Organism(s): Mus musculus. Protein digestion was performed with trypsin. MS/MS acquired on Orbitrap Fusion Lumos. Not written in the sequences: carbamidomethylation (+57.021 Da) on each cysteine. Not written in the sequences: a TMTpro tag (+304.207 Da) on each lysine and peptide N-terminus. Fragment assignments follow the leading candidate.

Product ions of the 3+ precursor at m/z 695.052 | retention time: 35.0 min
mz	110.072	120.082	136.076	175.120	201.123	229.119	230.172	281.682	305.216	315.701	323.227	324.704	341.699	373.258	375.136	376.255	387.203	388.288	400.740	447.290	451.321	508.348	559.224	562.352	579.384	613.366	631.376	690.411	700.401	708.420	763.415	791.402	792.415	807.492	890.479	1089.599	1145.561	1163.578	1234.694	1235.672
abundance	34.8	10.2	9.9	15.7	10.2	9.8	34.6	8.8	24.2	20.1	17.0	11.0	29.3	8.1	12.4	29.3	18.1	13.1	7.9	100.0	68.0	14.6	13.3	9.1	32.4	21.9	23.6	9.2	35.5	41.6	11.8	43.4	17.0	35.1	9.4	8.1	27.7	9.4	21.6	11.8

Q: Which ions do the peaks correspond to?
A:
447.290 b2
451.321 y1
791.402 b5
708.420 y3
807.492 y4
579.384 y2
376.255 b1
1145.561 b9-H2O
305.216 intact tag
631.376 b4
613.366 b4-H2O
559.224 internal-PSCVD
375.136 internal-CVD
763.415 a5
201.123 internal-SI
229.119 internal-VE
890.479 b6
1163.578 b9
690.411 y3-H2O
562.352 y2-NH3
281.682 y2-NH3(2+)

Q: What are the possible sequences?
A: AAPSCVDASIVEQK
Confidence: firm, 99%

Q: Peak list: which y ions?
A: y1, y2, y3 and y4.

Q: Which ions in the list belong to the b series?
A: b1, b2, b4, b5, b6 and b9.